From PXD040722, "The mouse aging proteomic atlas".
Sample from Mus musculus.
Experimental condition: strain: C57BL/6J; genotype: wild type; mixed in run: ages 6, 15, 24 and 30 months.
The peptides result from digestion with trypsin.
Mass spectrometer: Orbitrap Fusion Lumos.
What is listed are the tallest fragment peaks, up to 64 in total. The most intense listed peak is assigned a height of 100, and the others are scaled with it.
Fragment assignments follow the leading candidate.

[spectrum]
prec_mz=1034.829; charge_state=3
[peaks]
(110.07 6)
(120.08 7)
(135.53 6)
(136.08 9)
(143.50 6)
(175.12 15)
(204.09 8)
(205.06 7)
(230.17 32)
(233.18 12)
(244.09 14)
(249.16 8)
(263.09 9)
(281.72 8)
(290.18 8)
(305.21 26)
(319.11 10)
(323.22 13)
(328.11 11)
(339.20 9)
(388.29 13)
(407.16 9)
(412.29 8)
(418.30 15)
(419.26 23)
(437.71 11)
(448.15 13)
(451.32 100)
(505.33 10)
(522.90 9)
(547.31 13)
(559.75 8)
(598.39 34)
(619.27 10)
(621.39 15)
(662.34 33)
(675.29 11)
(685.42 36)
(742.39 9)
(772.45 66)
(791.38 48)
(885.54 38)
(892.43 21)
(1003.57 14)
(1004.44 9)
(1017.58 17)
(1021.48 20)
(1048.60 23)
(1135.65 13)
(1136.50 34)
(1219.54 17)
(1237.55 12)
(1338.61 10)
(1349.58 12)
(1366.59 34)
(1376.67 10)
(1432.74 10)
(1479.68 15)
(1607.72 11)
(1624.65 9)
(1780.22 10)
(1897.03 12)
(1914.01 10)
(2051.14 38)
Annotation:
451.32,y_1
598.39,y_2
685.42,y_3
772.45,y_4
885.54,y_5
1048.60,y_6
419.26,b_1
547.31,b_2
662.34,b_3
791.38,b_4
892.43,b_5
1021.48,b_6
1136.50,b_7
1237.55,b_8
1366.59,b_9
1479.68,b_10
1607.72,b_11
1004.44,b_6-NH3
1219.54,b_8-H2O
205.06,internal-GM(ox)
244.09,internal-QD
319.11,internal-GM(ox)N
407.16,internal-NEY
448.15,internal-GM(ox)NE
120.08,immonium F
136.08,immonium Y
305.21,cleaved tag
Top candidate: (tmtpro)-NQDETEDTELQGM(ox)NEYLSSFK(tmtpro), 99%
Mods: a TMTpro tag on the N-terminus, oxidation on M13 and a TMTpro tag on K21 | Elemental formula: C119[13C]14H206N28[15N]4O50S | Monoisotopic mass: 3101.4632 Da | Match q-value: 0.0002 | Protein match: Chromodomain-helicase-DNA-binding protein 4 (Chd4, Q6PDQ2) | Protein positions: 1254-1274 | Species: Mus musculus | Observed mass: 3101.465 Da | Order not fixed by the main ion series: G12-E15